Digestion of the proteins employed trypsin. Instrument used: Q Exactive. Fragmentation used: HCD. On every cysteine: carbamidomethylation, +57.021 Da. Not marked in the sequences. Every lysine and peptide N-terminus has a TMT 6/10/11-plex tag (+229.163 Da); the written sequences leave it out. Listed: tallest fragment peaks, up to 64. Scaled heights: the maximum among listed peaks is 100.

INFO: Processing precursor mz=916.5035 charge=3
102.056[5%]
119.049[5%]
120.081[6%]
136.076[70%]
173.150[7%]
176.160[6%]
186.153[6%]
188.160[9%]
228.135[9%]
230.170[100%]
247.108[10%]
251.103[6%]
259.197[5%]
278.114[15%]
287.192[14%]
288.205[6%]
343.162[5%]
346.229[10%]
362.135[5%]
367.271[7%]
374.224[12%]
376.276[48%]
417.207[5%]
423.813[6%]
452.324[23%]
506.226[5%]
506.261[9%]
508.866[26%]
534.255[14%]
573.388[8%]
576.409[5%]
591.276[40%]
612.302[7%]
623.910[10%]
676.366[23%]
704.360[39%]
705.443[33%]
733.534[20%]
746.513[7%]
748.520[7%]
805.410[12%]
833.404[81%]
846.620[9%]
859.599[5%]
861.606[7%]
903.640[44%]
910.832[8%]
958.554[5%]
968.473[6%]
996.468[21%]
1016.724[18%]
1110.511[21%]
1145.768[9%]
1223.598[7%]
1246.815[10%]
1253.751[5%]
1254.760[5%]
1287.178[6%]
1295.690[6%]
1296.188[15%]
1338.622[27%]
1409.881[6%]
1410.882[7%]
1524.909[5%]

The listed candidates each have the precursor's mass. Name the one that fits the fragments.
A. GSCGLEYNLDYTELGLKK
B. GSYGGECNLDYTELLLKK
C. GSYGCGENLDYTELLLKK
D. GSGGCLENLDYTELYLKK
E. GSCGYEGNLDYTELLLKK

Answer: A (GSCGLEYNLDYTELGLKK). Matched b and y ions per candidate: 26 for A, 7 for B, 7 for C, 7 for D and 9 for E.

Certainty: 0.99
Fragment annotation: 102.056 imm(E); 136.076 imm(Y); 228.135 int NL; 230.170 tag ion; 259.197 a1; 278.114 int YN; 287.192 b1; 343.162 int NLD; 346.229 a2; 367.271 y2++; 374.224 b2; 376.276 y1; 423.813 y3++; 452.324 y4++; 506.226 int YNLD; 506.261 a3; 508.866 y5++; 534.255 b3; 573.388 y6++; 591.276 b4; 623.910 y7++; 676.366 a5; 704.360 b5; 705.443 y8++; 733.534 y2; 805.410 a6; 833.404 b6; 846.620 y3; 903.640 y4; 910.832 prec-NH3+++; 968.473 a7; 996.468 b7; 1016.724 y5; 1110.511 b8; 1145.768 y6; 1223.598 b9; 1246.815 y7; 1338.622 b10; 1409.881 y8; 1410.882 y8 M+1; 1524.909 y9